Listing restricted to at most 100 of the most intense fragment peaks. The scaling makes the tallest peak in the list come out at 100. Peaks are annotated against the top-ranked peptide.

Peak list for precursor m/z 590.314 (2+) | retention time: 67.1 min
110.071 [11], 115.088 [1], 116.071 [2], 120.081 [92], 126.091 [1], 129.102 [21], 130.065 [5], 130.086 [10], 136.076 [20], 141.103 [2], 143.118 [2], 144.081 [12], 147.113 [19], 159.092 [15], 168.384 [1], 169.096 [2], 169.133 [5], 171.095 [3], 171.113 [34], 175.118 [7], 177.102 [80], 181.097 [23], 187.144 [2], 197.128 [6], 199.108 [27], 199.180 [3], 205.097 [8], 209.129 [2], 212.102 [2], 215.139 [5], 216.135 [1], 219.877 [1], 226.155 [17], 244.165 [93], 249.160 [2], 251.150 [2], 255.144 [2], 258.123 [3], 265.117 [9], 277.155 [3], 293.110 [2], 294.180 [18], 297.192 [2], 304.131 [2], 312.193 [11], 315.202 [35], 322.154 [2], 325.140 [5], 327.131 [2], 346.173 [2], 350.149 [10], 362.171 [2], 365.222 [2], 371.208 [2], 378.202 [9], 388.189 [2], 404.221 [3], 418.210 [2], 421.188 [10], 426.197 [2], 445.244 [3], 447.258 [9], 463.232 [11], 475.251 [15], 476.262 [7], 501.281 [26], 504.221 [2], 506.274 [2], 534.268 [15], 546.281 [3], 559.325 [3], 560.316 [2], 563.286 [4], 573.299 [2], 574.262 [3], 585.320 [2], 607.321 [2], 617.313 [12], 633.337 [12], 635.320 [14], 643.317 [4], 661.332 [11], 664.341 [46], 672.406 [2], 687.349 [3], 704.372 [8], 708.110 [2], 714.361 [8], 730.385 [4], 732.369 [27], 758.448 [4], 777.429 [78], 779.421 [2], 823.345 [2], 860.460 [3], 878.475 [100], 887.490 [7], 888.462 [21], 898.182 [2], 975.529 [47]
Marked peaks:
m/z 147.113: y1 +K
m/z 244.165: y2 +P
m/z 315.202: y3 +A
m/z 501.281: y4 +W
m/z 664.341: y5 +Y
m/z 777.429: y6 +L
m/z 878.475: y7 +T
m/z 975.529: y8 +P
m/z 205.097: b2 +GF
m/z 129.102: y1-18
m/z 130.086: y1-17
m/z 226.155: y2-18
m/z 297.192: y3-18
m/z 860.460: y7-18
m/z 661.332: b6-18
m/z 177.102: a2
m/z 141.103: internal AP-28
m/z 169.096: internal AP
m/z 171.113: internal PT-28
m/z 181.097: internal PT-18
m/z 187.144: internal TL-28
m/z 197.128: internal TL-18
m/z 199.108: internal PT
m/z 215.139: internal TL
m/z 249.160: internal LY-28
m/z 258.123: internal WA
m/z 277.155: internal LY
m/z 294.180: internal PTL-18
m/z 312.193: internal PTL
m/z 322.154: internal YW-28
m/z 346.173: internal FPT
m/z 350.149: internal YW
m/z 378.202: internal TLY
m/z 421.188: internal YWA
m/z 463.232: internal LYW
m/z 475.251: internal PTLY
m/z 534.268: internal LYWA
m/z 732.369: internal PTLYWA
m/z 120.081: F immonium
m/z 136.076: Y immonium
m/z 159.092: W immonium
Peptide call: GFPTLYWAPK
Est. probability: 99%
PTMs: none | Molecular formula: C60H82N12O13 | Intensity explained: 80% | Bond coverage: 8 of 9 | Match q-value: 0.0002 | Organism: Apis mellifera

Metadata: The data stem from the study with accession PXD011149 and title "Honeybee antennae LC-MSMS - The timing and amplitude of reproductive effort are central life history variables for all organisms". The sample originates from Apis mellifera. The sample was digested using trypsin. The mass spectrometer used for acquisition was Q Exactive.